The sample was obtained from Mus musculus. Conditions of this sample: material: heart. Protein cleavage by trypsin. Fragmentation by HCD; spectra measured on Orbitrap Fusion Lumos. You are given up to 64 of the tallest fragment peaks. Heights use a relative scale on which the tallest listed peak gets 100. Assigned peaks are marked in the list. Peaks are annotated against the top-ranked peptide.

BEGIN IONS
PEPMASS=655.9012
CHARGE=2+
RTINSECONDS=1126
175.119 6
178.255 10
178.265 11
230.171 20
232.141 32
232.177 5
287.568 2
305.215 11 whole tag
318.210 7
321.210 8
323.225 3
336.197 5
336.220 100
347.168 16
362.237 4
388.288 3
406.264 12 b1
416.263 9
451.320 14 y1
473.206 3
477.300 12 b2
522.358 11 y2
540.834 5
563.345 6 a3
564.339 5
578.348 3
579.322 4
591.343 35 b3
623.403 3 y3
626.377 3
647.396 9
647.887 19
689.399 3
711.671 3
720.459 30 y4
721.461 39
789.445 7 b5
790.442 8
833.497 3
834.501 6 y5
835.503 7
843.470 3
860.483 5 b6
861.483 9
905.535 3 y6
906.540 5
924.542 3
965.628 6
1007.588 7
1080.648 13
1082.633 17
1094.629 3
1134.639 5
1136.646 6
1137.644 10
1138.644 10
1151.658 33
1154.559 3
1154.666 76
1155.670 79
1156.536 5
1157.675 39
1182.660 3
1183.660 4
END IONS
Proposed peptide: (tmtpro)-TANPTAK(tmtpro), probability 0.99
Modified residues: a TMTpro tag on the N-terminus and a TMTpro tag on K7 | Monoisotopic mass: 1309.7851 Da | Precursor error: +2.1 ppm | Explained intensity: 18% | Backbone bonds with an ion: 6 of 6 | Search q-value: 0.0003 | Protein: Talin-1 (Tln1, P26039) | Protein positions: 1516-1522 | Observed mass: 1309.788 Da | Residues whose order the peaks leave open: none